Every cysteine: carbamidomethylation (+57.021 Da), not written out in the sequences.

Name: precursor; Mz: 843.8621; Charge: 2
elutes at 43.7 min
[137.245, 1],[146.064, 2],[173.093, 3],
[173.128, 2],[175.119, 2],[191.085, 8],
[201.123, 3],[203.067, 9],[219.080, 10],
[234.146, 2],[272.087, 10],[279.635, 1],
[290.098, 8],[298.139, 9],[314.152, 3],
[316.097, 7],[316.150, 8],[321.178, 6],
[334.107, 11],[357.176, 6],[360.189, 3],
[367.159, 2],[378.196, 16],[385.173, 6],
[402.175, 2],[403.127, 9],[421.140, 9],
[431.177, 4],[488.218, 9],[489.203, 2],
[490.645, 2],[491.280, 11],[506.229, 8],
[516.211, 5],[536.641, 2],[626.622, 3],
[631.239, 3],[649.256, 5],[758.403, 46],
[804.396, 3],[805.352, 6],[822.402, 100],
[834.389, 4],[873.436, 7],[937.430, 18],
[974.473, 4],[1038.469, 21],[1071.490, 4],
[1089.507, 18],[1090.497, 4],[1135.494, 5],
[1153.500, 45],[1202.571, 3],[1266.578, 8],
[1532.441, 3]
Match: MSDSLDTDPSM(+15.99)LGSSK
Conf.: 0.99
Mods: oxidation on M11; Elemental formula: C66H111N17O30S2; Precursor mass error: -1.6 ppm; Explained intensity: 85%; Cleavages seen: 11 of 15; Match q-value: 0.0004; Source protein: Ras-related protein Rab-3B (RAB3B, P20337); Taxon: Homo sapiens; Residues the ladder does not order: M1-S2, P9-M11, S15-K16
Identified fragments: 234.146: y2 +SK, 321.178: y3 +S, 378.196: y4 +G, 491.280: y5 +L, 822.402: y8 +PSM(+15.99), 937.430: y9 +D, 1038.469: y10 +T, 1153.500: y11 +D, 1266.578: y12 +L, 219.080: b2 +MS, 334.107: b3 +D, 421.140: b4 +S, 649.256: b6 +LD, 360.189: y4-H2O, 758.403: y8-CH4SO, 804.396: y8-H2O, 873.436: y9-CH4SO, 974.473: y10-CH4SO, 1089.507: y11-CH4SO, 1135.494: y11-H2O, 316.097: b3-H2O, 403.127: b4-H2O, 516.211: b5-H2O, 631.239: b6-H2O, 191.085: a2, 173.128: SL-CO internal, 201.123: SL internal, 203.067: SD internal, 272.087: SDS-H2O internal, 290.098: SDS internal, 298.139: DSL-H2O internal, 316.150: DSL internal, 431.177: DSLD internal

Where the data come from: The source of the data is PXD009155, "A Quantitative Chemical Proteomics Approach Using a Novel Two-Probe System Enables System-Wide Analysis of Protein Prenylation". The study's record names Homo sapiens and Mus musculus. The digest was prepared with trypsin. Spectra from Q Exactive.